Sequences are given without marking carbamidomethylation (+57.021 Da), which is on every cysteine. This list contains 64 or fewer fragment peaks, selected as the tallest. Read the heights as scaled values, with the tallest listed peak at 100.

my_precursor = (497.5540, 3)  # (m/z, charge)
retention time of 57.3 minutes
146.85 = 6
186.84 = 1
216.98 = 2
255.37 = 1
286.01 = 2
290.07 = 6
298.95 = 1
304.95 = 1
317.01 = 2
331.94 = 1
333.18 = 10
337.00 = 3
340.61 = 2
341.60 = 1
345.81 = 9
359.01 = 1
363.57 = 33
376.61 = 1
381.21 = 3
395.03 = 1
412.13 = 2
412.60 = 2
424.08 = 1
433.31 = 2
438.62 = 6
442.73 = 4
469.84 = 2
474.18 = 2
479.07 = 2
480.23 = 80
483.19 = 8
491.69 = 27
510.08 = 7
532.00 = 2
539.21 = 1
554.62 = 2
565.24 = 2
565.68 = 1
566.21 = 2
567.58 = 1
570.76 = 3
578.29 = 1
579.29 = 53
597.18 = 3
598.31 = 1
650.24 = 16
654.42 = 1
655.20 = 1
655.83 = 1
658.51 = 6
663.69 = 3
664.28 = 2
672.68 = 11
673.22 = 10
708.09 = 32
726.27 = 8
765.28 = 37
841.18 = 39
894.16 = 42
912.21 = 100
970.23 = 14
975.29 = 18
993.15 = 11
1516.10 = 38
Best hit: GHGEESEDAVFWK 0.99
Modified residues: none; Molecular formula: C66H91N17O23; Precursor error: -4.8 ppm; Cleavages seen: 9 of 12; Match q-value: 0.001; Residues whose order the peaks leave open: G1-E4
Labelled peaks: 146.85 y1 +K; 333.18 y2 +W; 480.23 y3 +F; 579.29 y4 +V; 650.24 y5 +A; 765.28 y6 +D; 894.16 y7 +E; 381.21 b4; 510.08 b5 +E; 597.18 b6 +S; 726.27 b7 +E; 363.57 b7 2+; 841.18 b8 +D; 912.21 b9 +A; 672.68 b12 2+ +VFW; 438.62 y7-H2O 2+; 412.13 b8-H2O 2+; 993.15 b10-H2O; 570.76 b11-H2O 2+; 663.69 b12-H2O 2+; 708.09 b7-H2O or y12-H2O 2+; 598.31 b6 13C

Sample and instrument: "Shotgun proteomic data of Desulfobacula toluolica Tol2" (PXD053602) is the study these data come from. Material from Desulfobacula toluolica Tol2 was analysed. Sample details: strain: Tol2; material: cells. The digestion used trypsin. Spectrometer: Bruker Daltonics amaZon series. The fragment scans are low resolution (about ±0.5 m/z).